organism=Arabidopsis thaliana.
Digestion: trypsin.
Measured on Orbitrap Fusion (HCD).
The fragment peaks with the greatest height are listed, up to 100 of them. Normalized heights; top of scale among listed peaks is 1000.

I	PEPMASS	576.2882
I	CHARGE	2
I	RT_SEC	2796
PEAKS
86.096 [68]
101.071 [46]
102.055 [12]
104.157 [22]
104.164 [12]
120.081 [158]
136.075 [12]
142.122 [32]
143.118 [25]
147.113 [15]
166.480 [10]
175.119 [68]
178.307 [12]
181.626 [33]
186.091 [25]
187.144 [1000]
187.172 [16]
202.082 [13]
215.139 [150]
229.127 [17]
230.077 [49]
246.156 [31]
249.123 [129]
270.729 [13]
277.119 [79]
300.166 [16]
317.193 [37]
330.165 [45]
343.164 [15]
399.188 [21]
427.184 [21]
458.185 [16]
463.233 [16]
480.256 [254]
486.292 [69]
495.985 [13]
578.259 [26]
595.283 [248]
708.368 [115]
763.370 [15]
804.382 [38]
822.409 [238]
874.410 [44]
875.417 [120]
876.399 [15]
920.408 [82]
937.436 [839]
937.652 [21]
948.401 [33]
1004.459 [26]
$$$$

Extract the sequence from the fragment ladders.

Precursor neutral mass is 1150.562 Da (m/z 576.2882, charge state 2+).

y ions in order from the C-terminus, measured from water plus a proton (19.018):
y1 175.119: +156.101 = R
y2 246.156: +71.037 = A
y3 317.193: +71.037 = A
y4 480.256: +163.063 = Y
y5 595.283: +115.027 = D
y6 708.368: +113.085 = L/I
y7 822.409: +114.041 = N
y8 937.436: +115.027 = D
Gap between the last y ion and the whole peptide (MH+): 214.13 = a gap that may be L/I + T (this step gives no order)

In the b series, reading runs from the N-terminus and begins at a proton (1.007):
b2 215.139: +214.132 = a gap that may be L/I + T (this step gives no order)
b3 330.165: +115.026 = D

So far the sequence reads {214.132}DNLDYAAR, with masses in place of the unread parts. Each L may be isoleucine.

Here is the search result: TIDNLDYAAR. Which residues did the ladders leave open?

214.132 Da is TI, whose residues add up to 214.132.
Calculated mass 1150.562 Da; observed 1150.562 Da.

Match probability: 0.99
Interpreted peaks:
L/I immonium: 86.096
Y immonium: 136.075
y1: 175.119
a2: 187.144
int. DN-CO: 202.082
b2: 215.139
y2-NH3: 229.127
int. DN: 230.077
y2: 246.156
y3-NH3: 300.166
y3: 317.193
b3: 330.165
int. IDN: 343.164
b4-NH3: 427.184
int. DNLD: 458.185
y4-NH3: 463.233
y4: 480.256
y5-NH3: 578.259
y5: 595.283
y6: 708.368
y7: 822.409
y8-NH3: 920.408
y8: 937.436